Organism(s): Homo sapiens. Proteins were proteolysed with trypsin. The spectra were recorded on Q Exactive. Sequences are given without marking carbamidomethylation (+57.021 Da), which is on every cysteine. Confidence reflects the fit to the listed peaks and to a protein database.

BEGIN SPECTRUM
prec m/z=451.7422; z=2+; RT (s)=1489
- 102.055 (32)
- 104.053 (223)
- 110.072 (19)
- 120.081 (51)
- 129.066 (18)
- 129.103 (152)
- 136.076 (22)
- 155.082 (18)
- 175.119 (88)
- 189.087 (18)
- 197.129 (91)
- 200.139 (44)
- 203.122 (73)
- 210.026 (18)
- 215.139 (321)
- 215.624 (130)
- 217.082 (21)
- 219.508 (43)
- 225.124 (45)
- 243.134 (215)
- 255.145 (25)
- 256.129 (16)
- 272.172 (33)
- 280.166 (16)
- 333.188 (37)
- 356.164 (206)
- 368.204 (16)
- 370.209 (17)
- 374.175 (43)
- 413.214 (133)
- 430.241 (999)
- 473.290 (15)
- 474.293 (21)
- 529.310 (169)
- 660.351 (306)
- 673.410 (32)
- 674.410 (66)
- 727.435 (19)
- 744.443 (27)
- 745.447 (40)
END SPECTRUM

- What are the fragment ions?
  y4+ at 430.241; a2+ at 215.139; y6+ at 660.351; M immonium at 104.053; b2+ at 243.134; b3-H2O+ at 356.164; y5+ at 529.310; y4-NH3+ at 413.214; y4++ at 215.624; int. VP at 197.129; y1+ at 175.119; b2-H2O+ at 225.124; b3+ at 374.175; y3+ at 333.188; a1+ at 102.055; int. PG at 155.082; int. PGT at 256.129

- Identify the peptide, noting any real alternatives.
  ELMVPGTR (99%)

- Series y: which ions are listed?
  y1, y3, y4, y5 and y6.

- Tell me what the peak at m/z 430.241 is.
  mz=430.241; ion=y4+; description=the last 4 residues (PGTR), charge 1+

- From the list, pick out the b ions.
  b2 and b3.

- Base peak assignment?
  At m/z 430.241 the ion is y4+, which denotes the last 4 residues (PGTR), charge 1+.